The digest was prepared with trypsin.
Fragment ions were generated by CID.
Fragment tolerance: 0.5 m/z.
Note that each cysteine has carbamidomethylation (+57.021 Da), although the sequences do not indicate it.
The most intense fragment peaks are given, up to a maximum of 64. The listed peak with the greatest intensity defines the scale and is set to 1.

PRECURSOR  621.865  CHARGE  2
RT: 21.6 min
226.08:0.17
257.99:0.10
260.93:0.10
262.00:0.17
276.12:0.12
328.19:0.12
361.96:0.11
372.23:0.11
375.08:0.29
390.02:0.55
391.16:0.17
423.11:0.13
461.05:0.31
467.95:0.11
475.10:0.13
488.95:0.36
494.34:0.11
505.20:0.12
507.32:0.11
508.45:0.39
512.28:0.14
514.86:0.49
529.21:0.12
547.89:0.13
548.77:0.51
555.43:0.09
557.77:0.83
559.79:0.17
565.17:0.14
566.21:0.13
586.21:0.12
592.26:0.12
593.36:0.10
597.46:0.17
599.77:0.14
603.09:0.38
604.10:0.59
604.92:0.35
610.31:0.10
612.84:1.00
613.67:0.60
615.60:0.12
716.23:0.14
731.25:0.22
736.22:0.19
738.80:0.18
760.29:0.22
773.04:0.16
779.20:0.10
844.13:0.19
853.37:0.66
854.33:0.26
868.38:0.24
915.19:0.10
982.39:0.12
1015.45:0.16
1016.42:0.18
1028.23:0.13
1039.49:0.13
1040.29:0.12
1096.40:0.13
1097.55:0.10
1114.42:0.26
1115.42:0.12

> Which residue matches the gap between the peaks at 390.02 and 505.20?
The step is 115.18; aspartate (D) has residue mass 115.03 and matches it.

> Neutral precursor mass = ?
1241.715 Da, i.e. (m/z − 1.00728) × 2.

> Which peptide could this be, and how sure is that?
KVFHILDKDK
ID confidence: very high

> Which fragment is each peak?
262.00 = y2; 390.02 = y3; 505.20 = y4; 731.25 = y6; 868.38 = y7; 1015.45 = y8; 508.45 = y8(2+); 1114.42 = y9; 557.77 = y9(2+); 375.08 = b3; 512.28 = b4; 853.37 = b7; 1096.40 = b9; 548.77 = b9(2+) or y9-18(2+); 612.84 = prec-18(2+); 391.16 = y3 13C; 854.33 = b7 13C; 1097.55 = b9 13C; 1115.42 = y9 13C

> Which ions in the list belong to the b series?
b3, b4, b7 and b9.